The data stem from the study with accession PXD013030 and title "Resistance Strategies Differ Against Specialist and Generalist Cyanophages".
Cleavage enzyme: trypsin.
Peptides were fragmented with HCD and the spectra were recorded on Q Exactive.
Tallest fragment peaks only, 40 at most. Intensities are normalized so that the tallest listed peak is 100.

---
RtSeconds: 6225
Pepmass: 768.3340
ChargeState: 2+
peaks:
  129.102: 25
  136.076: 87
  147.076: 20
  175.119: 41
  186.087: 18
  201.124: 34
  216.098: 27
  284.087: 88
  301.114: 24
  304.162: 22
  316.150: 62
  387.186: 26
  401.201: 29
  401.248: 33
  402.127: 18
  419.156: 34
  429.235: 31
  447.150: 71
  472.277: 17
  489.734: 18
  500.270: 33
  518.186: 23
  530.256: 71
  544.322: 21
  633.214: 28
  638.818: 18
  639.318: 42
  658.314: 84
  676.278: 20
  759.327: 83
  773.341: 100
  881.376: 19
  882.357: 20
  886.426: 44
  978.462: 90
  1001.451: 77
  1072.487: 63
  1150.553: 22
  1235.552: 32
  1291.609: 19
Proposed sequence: QD(cam)YADIDGAPEER
Confidence: very low, 35%
Runners-up: (cam)-QDYADIDGAPEER (very low, 15%); other (low, 50%)
Too few site-determining ions to place the modification firmly.
Precursor neutral mass: 1534.653 Da
Explained peaks (first sequence):
136.076 immonium Y
175.119 y1
284.087 b2-NH3
301.114 b2
304.162 y2
447.150 b3-NH3
518.186 b4-NH3
530.256 y4
633.214 b5-NH3
658.314 y6
759.327 precursor-H2O++
773.341 y7
886.426 y8
1001.451 y9
1072.487 y10
1235.552 y11